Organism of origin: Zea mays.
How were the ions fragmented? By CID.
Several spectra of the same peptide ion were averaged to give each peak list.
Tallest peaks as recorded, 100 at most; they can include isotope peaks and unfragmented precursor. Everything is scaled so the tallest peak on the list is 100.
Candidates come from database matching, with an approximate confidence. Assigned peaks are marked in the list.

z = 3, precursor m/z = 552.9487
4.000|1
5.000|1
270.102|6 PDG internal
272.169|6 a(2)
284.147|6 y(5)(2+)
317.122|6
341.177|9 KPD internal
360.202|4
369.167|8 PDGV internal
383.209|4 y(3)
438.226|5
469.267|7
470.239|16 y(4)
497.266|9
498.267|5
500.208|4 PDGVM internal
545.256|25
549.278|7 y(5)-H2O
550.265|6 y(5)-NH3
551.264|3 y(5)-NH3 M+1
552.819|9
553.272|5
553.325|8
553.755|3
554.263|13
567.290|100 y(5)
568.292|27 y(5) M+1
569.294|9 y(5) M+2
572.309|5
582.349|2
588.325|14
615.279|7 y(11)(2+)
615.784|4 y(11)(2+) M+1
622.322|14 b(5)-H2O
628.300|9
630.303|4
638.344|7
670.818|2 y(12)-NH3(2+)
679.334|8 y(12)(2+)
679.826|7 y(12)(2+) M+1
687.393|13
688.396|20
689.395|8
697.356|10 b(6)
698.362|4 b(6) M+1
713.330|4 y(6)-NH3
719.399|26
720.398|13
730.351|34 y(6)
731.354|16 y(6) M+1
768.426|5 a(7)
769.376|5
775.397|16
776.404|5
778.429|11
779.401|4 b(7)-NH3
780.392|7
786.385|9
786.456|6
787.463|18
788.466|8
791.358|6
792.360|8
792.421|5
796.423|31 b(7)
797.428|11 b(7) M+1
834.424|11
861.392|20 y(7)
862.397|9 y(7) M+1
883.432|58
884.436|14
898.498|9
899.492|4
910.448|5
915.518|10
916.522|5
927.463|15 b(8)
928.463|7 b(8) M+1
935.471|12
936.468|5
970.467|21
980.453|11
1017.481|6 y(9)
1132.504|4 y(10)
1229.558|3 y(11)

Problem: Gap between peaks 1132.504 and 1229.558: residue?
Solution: The match is proline (P): gap 97.054, residue mass 97.053.

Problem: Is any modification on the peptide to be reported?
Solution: Nope.

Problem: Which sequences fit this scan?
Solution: WLKPDGVMYPSHAR (confident, 99%)

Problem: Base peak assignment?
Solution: m/z 567.290: y(5), the last 5 residues (PSHAR), charge 1+.

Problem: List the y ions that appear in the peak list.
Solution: y3, y4, y5, y6, y7, y9, y10, y11 and y12.

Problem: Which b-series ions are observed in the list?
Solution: b6, b7 and b8.